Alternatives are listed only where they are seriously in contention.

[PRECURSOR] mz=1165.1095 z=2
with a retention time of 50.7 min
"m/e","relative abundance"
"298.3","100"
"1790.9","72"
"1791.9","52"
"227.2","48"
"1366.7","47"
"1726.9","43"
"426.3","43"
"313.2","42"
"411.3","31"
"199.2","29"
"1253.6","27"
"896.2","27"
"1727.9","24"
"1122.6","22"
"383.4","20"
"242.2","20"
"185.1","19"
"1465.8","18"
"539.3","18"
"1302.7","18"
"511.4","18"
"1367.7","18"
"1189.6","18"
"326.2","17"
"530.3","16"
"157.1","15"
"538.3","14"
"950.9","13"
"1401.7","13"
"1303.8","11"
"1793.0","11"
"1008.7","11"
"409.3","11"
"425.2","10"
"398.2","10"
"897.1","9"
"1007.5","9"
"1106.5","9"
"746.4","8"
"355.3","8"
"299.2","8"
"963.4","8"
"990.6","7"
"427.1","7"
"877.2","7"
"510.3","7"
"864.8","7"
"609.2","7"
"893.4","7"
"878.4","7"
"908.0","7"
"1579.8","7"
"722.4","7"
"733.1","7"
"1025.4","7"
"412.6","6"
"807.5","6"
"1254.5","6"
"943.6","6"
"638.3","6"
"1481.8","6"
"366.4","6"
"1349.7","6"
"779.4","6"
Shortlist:
1. IIALQPDLVLMDNM[+15.9949]TDANVVK (98%)
Calculated monoisotopic mass: 2328.2069 Da
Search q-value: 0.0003
From protein: Periplasmic binding protein (Ccel_3204, B8I0G8)
Species: Ruminiclostridium cellulolyticum
Precursor neutral mass: 2328.204 Da
Peak identities:
530.3 → y5+
746.4 → y7+
893.4 → y8+
1007.5 → y9+
1122.6 → y10+
1253.6 → y11+
1366.7 → y12+
1465.8 → y13+
1790.9 → y16+
896.2 → y16++
227.2 → b2+
298.3 → b3+
411.3 → b4+
539.3 → b5+
990.6 → y9-NH3+
1349.7 → y12-NH3+
1189.6 → b11-H2O+
199.2 → a2+
383.4 → a4+
511.4 → a5+
1254.5 → y11+ isotope
1367.7 → y12+ isotope
1791.9 → y16+ isotope

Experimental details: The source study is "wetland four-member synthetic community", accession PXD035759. Protease for the digest: trypsin. Peptides were fragmented with HCD and the spectra were recorded on LTQ Orbitrap Elite. Fragment masses are of low resolution, good to about 0.5 m/z.